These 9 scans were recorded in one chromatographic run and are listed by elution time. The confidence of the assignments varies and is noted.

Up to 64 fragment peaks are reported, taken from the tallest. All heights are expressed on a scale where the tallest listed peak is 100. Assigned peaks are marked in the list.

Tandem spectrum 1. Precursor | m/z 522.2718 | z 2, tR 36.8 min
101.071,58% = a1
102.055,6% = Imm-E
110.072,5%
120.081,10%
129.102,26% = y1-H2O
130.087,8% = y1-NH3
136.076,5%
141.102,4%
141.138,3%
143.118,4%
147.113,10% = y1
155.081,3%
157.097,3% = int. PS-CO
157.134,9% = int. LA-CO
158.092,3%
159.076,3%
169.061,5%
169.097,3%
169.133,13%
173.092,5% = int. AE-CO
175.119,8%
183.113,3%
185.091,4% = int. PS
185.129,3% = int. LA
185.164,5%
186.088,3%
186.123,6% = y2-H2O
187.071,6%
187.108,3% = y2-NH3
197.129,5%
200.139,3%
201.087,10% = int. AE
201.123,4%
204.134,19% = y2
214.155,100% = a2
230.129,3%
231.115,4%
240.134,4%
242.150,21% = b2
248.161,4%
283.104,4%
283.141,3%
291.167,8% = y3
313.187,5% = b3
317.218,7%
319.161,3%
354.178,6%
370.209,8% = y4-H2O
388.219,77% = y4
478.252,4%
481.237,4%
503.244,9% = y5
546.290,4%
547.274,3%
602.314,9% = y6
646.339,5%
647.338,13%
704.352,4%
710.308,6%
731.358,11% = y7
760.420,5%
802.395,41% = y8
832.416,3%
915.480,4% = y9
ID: [Carbamidomethyl]-ALAEVDPSGK - 85%
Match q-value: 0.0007

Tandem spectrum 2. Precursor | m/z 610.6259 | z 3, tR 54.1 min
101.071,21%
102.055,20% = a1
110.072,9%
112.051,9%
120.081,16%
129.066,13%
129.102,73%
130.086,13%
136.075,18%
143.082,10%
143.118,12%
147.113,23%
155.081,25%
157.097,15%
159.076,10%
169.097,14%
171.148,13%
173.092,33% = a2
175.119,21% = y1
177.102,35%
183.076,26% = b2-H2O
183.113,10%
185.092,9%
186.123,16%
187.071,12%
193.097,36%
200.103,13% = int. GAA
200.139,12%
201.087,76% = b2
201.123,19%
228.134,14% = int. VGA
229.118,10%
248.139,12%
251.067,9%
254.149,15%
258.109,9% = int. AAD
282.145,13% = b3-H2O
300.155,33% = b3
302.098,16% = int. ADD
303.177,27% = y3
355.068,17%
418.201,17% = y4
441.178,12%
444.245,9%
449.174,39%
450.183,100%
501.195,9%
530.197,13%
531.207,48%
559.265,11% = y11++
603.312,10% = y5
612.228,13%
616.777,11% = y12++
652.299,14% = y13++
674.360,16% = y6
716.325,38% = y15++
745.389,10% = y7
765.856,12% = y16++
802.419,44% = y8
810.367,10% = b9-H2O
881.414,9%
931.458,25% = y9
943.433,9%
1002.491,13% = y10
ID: EAVVGAADDAEGAAK[Carbamidomethyl]DAGR - 85% or EAVVGAADDAEGAAKD[Carbamidomethyl]AGR - 5%
The fragments leave the site open.
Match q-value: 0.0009

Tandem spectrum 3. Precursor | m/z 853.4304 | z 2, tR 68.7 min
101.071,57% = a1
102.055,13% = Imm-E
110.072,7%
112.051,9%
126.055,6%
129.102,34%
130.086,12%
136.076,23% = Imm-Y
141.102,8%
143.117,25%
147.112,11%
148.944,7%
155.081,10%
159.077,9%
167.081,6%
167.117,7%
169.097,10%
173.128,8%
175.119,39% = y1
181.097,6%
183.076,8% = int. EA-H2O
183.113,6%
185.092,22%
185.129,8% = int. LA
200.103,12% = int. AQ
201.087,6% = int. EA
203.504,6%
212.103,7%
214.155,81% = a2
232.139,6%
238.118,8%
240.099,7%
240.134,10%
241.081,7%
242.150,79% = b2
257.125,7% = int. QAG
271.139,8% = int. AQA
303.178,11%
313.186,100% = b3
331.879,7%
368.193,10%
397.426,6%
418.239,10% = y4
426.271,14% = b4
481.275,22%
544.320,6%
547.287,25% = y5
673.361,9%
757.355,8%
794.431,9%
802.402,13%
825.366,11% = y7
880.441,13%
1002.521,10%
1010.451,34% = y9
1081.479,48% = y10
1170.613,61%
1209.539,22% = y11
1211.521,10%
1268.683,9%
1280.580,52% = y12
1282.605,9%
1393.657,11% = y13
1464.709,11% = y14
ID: [Carbamidomethyl]-ALAIAQAGQYDEAATR - 70%

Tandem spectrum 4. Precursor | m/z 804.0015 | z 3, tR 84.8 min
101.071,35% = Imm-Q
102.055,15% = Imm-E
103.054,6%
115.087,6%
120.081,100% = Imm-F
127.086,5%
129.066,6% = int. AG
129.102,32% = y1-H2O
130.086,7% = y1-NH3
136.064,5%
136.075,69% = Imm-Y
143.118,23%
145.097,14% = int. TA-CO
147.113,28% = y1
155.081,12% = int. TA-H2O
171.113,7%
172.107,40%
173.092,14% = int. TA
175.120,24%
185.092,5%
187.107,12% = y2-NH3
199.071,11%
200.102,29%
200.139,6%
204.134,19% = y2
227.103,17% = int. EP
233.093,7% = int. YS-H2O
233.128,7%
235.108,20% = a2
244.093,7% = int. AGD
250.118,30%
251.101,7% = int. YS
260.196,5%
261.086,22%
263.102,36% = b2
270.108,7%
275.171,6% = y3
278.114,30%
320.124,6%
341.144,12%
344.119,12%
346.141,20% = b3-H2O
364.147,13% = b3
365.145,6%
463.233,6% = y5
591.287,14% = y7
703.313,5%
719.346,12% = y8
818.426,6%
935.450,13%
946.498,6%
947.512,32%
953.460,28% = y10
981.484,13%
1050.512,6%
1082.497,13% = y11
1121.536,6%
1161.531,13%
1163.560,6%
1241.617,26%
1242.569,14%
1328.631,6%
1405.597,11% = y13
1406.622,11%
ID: FDTAGDYSFYC[Carbamidomethyl]EPHQGAGMAGK via the M+1 peak - 99%
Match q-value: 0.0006

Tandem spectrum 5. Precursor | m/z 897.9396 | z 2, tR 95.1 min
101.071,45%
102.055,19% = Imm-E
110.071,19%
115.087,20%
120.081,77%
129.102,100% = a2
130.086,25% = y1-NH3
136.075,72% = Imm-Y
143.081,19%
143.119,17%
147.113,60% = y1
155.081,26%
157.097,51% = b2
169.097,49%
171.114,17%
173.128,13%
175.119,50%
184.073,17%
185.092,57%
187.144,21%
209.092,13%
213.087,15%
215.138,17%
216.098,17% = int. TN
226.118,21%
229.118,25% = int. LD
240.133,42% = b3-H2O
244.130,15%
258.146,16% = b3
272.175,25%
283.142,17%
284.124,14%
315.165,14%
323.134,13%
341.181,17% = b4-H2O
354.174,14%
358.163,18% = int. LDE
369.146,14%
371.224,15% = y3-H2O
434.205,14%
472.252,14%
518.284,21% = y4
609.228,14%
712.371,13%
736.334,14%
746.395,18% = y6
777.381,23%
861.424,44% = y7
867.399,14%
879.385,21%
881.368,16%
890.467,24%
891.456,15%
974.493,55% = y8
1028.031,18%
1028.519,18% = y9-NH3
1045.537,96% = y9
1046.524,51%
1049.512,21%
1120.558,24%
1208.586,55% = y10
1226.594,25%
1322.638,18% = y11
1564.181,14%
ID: GVTTNNYALDEVEELK - 99%
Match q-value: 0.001; Cleavage: one end was not made by the enzyme

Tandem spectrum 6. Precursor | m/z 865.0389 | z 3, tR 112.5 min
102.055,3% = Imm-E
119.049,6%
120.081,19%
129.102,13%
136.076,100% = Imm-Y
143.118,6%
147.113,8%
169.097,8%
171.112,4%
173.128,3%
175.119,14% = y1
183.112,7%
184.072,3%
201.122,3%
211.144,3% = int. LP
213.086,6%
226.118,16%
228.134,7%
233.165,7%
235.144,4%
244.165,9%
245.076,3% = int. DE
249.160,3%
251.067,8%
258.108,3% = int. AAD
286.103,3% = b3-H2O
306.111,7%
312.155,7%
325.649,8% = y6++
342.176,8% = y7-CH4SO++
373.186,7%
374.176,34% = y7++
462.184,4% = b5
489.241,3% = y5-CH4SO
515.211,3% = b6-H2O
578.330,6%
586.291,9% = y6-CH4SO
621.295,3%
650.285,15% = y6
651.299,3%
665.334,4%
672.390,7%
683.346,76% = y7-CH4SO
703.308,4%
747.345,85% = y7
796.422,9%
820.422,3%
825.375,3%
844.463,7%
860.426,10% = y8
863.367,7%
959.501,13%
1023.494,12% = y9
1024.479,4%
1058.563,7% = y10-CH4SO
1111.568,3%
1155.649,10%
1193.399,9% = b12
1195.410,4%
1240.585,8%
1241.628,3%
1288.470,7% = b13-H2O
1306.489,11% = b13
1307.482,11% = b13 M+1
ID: STDSAAADEDDDLYVYLPPGSSM[Oxidation]R via the M+2 peak - 65% or STDSAAADEDDDLYVYLPP[Oxidation]GSSMR via the M+2 peak - 20%
The fragments leave the site open.

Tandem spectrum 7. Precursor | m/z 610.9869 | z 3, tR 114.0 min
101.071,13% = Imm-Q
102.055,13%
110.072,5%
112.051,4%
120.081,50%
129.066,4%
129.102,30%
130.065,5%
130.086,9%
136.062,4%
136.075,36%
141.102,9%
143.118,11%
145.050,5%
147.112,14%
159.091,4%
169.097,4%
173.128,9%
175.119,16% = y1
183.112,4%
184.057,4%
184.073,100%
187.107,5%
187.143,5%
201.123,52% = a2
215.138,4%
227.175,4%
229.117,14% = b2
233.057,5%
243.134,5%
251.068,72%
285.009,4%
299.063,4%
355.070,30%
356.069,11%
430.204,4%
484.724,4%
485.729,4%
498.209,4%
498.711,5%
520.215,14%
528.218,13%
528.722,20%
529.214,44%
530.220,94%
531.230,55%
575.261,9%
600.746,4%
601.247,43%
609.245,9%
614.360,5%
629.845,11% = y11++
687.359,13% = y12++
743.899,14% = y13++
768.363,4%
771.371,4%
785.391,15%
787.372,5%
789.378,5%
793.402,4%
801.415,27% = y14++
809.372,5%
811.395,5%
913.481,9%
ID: DLDLDQSVRDGLSQIR via the M+1 peak - 65%

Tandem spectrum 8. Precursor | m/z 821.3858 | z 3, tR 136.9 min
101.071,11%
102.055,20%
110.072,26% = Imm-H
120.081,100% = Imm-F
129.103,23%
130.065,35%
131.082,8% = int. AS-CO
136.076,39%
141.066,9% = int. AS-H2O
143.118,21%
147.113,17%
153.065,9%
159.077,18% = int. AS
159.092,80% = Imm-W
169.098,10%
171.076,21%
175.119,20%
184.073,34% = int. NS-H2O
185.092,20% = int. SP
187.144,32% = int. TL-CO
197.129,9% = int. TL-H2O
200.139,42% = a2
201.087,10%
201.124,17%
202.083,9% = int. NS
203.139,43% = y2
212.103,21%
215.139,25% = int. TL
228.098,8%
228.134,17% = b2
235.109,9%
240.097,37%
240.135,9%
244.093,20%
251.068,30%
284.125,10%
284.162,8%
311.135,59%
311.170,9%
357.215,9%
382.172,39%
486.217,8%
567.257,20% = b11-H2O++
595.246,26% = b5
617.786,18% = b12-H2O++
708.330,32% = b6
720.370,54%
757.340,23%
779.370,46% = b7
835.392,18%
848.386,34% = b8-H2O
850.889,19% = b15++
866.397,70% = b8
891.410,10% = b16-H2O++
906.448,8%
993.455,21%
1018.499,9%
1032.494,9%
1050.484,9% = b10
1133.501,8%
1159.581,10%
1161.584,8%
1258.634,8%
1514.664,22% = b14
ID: NLDDHLASPSTTN[Deamidated]FWVNSASTLA - 70% or NLDDHLASPSTTNFWVN[Deamidated]SASTLA - 15%
The fragments leave the site open.

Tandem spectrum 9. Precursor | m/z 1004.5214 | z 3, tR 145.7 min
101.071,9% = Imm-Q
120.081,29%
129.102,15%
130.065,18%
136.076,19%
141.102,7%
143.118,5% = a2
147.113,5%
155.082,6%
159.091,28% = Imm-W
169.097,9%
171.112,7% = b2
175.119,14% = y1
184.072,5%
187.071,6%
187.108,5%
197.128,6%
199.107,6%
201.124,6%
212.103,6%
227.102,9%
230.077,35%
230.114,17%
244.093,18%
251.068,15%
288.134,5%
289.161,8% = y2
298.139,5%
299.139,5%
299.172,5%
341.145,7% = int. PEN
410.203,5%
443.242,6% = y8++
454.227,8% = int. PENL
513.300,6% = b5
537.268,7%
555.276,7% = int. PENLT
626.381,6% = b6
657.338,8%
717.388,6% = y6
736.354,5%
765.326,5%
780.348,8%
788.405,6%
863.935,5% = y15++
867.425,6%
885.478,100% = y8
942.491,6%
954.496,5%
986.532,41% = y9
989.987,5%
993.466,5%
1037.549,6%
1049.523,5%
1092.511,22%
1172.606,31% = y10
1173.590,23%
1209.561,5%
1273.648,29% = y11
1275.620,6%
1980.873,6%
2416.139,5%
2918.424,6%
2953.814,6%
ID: GLTQLLEQAQTTPENLTWTPATVVENR via the M+1 peak - 90%
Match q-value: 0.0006

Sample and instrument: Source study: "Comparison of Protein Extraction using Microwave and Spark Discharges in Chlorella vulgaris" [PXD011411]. The origin of the sample is Chlorella vulgaris. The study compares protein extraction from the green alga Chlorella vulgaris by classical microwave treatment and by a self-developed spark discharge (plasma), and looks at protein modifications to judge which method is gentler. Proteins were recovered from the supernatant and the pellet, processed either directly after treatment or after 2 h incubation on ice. Sample conditions: material: whole cells; treatment: spark discharge; extract: pellet; time: directly processed. Digested with trypsin. Instrument: Q Exactive; fragmentation: HCD.